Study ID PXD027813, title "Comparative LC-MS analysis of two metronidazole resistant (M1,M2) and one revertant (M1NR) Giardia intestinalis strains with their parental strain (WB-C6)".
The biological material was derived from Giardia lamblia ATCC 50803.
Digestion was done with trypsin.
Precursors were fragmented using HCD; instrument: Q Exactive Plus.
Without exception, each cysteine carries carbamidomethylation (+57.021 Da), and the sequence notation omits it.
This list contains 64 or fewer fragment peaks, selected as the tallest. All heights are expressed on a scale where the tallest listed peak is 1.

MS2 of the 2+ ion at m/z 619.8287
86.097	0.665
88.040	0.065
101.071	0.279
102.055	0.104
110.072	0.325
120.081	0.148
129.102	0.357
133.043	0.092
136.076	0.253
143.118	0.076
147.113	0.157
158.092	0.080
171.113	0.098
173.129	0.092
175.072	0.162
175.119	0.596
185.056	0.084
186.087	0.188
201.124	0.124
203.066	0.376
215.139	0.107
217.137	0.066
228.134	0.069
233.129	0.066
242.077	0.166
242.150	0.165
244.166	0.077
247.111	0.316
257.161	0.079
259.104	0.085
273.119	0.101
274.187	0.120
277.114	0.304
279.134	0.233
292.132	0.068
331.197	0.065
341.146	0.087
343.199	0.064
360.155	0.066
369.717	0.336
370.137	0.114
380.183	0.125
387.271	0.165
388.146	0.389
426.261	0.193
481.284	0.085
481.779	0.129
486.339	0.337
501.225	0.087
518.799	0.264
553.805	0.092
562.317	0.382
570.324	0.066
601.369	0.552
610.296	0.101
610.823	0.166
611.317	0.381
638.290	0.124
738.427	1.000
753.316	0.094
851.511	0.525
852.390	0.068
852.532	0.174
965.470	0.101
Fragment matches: 738.427 = y6; 86.097 = Imm-L/I; 175.119 = y1; 601.369 = y5; 851.511 = y7; 388.146 = b4; 562.317 = y10(2+); 611.317 = precursor-NH3(2+); 203.066 = b2; 486.339 = y4; 369.717 = y6(2+); 110.072 = Imm-H; 101.071 = Imm-Q; 518.799 = y9(2+); 426.261 = y7(2+); 186.087 = internal-GQ; 242.077 = b3-H2O; 610.823 = precursor-H2O(2+); 242.150 = internal-QL; 387.271 = y3; 175.072 = a2; 481.779 = y8-NH3(2+); 638.290 = b6; 274.187 = y2; 370.137 = b4-H2O; 273.119 = internal-SGQ; 610.296 = a6; 965.470 = b9; 753.316 = b7; 553.805 = y10-NH3(2+); 481.284 = y8-H2O(2+); 185.056 = b2-H2O; 158.092 = y1-NH3; 257.161 = y2-NH3; 852.390 = b8; 88.040 = a1
Proposed peptide: DSGQLHDVIVR
P(correct): 0.99
Modifications: none | Elemental formula: C52H87N17O18 | Mass error: +1.1 ppm | Share of listed intensity explained: 71% | Bond coverage: 9 of 10 | Neutral mass: 1237.643 Da | Stretches of unproven order: G3-Q4